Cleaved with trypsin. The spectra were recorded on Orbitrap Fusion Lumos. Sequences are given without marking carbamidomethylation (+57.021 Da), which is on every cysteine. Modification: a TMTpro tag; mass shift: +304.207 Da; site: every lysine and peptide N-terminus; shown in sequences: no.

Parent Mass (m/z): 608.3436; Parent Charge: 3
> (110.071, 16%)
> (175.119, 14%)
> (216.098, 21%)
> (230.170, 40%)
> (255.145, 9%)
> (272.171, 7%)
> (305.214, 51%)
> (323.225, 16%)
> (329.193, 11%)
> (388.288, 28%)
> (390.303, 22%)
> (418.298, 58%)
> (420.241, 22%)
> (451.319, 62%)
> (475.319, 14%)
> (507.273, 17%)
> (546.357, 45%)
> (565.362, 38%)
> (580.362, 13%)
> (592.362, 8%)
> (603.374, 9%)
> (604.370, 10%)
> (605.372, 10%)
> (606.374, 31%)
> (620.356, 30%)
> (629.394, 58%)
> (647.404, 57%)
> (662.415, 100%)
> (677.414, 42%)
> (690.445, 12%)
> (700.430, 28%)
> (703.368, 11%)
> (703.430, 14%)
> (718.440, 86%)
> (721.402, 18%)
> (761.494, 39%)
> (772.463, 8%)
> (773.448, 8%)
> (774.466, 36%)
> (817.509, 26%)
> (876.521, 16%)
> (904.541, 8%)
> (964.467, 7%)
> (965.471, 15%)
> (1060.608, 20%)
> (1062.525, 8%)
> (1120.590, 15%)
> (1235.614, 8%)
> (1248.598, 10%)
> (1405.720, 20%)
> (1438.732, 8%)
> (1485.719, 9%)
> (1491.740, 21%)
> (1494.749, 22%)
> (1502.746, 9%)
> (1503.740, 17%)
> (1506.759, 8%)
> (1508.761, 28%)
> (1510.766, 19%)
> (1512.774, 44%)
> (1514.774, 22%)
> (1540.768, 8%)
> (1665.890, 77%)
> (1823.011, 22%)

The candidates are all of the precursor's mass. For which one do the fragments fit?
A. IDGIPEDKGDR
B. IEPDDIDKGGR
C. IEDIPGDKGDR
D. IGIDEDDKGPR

(D)

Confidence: 99%
Peaks accounted for:
| m/z | ion |
|---|---|
| 175.119 | y1 |
| 255.145 | y2-17 |
| 272.171 | y2 |
| 305.214 | intact tag |
| 329.193 | y3 |
| 390.303 | a1 |
| 418.298 | b1 |
| 475.319 | b2 |
| 703.368 | y10^2+ |
| 703.430 | b4 |
| 761.494 | y4 |
| 876.521 | y5 |
| 1062.525 | b7 |
| 1120.590 | y7 |
| 1235.614 | y8 |
| 1405.720 | y10 |
| 1823.011 | precursor |
Further peaks fit a co-eluting peptide: LQTAVSQQPNK, charge 3, m/z 608.03; its peaks: y1 451.319, b2 546.357, y2 565.362, b3 647.404, y3 662.415, b4 718.440, b5 817.509, b6 904.541